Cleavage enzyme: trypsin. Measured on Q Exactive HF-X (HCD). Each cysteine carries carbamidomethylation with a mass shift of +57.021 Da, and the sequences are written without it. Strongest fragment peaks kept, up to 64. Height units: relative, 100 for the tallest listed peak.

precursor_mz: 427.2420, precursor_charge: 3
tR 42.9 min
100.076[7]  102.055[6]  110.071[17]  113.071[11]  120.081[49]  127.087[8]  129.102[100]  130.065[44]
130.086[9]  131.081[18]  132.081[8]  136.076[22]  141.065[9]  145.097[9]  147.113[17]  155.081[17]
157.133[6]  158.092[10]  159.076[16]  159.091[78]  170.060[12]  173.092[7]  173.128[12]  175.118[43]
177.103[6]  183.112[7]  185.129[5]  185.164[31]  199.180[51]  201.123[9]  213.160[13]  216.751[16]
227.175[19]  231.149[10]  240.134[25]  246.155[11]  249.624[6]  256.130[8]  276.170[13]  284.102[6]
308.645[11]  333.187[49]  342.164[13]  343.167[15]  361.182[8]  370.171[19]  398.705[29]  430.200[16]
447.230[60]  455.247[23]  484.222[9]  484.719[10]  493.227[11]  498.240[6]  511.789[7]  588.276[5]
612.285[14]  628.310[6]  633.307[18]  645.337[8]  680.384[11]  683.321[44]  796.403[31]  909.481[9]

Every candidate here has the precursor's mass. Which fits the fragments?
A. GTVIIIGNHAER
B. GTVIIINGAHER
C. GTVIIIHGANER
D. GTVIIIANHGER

(D)
The b and y ions that match come to 9 for A, 9 for B, 9 for C and 13 for D.

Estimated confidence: near certain
Interpreted peaks:
imm(E) 102.055
imm(H) 110.071
a2 131.081
b2-H2O 141.065
y1-NH3 158.092
b2 159.076
y1 175.118
b3-H2O 240.134
y4++ 249.624
y6++ 342.164
y3 361.182
y7++ 398.705
y8++ 455.247
y4 498.240
y9++ 511.789
y5 612.285
y6 683.321
y7 796.403
y8 909.481